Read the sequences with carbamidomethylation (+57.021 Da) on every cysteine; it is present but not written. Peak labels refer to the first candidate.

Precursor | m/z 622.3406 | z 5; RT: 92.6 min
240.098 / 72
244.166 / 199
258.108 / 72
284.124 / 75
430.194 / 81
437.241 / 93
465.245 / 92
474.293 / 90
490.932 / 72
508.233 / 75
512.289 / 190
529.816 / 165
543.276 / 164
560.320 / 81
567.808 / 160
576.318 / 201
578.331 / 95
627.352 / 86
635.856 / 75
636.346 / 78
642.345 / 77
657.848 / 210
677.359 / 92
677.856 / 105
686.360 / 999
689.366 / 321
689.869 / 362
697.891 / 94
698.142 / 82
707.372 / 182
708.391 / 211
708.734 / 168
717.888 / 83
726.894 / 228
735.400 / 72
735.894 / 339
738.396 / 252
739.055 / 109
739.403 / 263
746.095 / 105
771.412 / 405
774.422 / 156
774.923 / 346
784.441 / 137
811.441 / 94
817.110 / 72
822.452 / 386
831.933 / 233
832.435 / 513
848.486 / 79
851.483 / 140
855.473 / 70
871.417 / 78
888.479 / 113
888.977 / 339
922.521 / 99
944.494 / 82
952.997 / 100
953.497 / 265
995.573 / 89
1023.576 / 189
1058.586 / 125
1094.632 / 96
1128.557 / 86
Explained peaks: y2 +PK 244.166; y7 851.483; y8 +A 922.521; y9 +T 1023.576; y9(2+) 512.289; y10(2+) +Q 576.318; y11(2+) +Y 657.848; y12(2+) +G 686.360; y13(2+) +V 735.894; y13(3+) 490.932; y14(2+) +A 771.412; y20(3+) 746.095; y21(3+) +D 784.441; y22(3+) +N 822.452; y23(3+) +V 855.473; b4 430.194; b5 +L 543.276; b6 +V 642.345; b8 +ND 871.417; b11(2+) +ILR 627.352; b13(2+) +QA 726.894; y10-17(2+) 567.808; y12-18(2+) 677.359; b3-18 284.124; b13-18(2+) 717.888; b14-17(2+) 774.923; b17-17(2+) 888.479; int(EQ-18) 240.098; int(EQ) 258.108; y12-18(2+) M+1 677.856; b17-17(2+) M+1 888.977
Call: ATEQLVNDILRQALAVGYQTASHNRIPK via the M+1 peak (confidence 90%)
Formula: C135H224N42O42
Monoisotopic mass: 3105.6683 Da
Share of listed intensity explained: 54%
Bond coverage: 16 of 27
Species: Homo sapiens
Measured neutral mass: 3106.667 Da (M+1 peak)

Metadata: Sample: Homo sapiens. Experimental condition: strain: U2OS; treatment: hydroxyurea; time: 2 h; extract: His10-SUMO-2 conjugate purification (denaturing). Proteolysis was carried out with trypsin. The technique used to fragment the peptides was HCD.